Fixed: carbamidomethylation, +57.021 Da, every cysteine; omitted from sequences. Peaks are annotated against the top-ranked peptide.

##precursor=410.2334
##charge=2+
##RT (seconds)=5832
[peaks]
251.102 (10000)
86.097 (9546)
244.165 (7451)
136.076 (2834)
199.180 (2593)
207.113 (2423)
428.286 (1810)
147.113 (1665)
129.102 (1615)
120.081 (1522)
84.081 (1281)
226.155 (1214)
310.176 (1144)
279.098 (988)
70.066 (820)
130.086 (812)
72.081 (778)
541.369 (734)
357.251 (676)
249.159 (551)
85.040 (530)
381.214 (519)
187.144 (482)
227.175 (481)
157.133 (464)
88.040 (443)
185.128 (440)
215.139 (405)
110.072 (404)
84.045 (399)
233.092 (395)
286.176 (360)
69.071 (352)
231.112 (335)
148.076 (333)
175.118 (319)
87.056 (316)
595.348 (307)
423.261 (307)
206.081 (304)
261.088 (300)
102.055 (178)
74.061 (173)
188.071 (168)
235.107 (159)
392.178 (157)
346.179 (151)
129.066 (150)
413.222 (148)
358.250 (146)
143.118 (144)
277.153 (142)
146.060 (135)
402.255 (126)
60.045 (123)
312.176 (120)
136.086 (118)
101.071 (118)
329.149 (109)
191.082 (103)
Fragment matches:
251.102  a(2)+
86.097  imm L/I
244.165  y(2)+
136.076  imm Y
428.286  y(4)+
147.113  y(1)+
129.102  y(1)-H2O+
84.081  imm K-NH3
226.155  y(2)-H2O+
279.098  b(2)+
70.066  imm P
130.086  y(1)-NH3+
541.369  y(5)+
357.251  y(3)+
249.159  internal-YI-CO
157.133  internal-IA-CO
88.040  a(1)+
185.128  internal-IA
261.088  b(2)-H2O+
392.178  b(3)+
277.153  internal-YI
Best match: DYIALPK, probability 0.99
PTMs: none
Monoisotopic mass: 818.4538 Da
Share of listed intensity explained: 72%
Bond coverage: 5 of 6
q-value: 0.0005
Observed mass: 818.452 Da

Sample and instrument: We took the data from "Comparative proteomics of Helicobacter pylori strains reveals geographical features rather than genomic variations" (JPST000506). Sample conditions: organism: Helicobacter pylori. Enzyme: trypsin.